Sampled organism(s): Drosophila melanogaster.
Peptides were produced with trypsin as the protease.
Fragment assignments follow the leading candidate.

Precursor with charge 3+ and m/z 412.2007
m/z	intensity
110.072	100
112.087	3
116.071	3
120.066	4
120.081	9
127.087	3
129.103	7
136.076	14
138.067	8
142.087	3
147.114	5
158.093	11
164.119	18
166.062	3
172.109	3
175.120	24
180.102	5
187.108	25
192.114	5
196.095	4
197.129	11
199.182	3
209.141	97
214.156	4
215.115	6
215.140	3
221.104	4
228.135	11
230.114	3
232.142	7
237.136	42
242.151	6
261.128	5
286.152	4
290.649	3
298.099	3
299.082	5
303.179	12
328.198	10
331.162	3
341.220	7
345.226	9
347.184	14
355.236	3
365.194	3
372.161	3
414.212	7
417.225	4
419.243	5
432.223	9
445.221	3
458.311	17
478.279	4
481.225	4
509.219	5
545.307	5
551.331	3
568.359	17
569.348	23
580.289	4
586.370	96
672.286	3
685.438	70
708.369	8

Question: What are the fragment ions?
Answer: y1+ +R at 175.120, y2+ +Q at 303.179, y3+ +E at 432.223, y4+ +L at 545.307, y5+ +Y at 708.369, y1-NH3+ at 158.093, y2-NH3+ at 286.152, y3-H2O+ at 414.212, b3-H2O+ at 372.161, b4-H2O+ at 509.219, b5-H2O+ at 672.286, a2+ at 215.140, immonium H at 110.072, immonium R-NH3 at 112.087, immonium Y at 136.076

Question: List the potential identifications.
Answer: ELM(ox)HYLEQR
P(correct): 99%

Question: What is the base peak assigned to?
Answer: mz=110.072; ion=immonium H; description=the immonium ion of histidine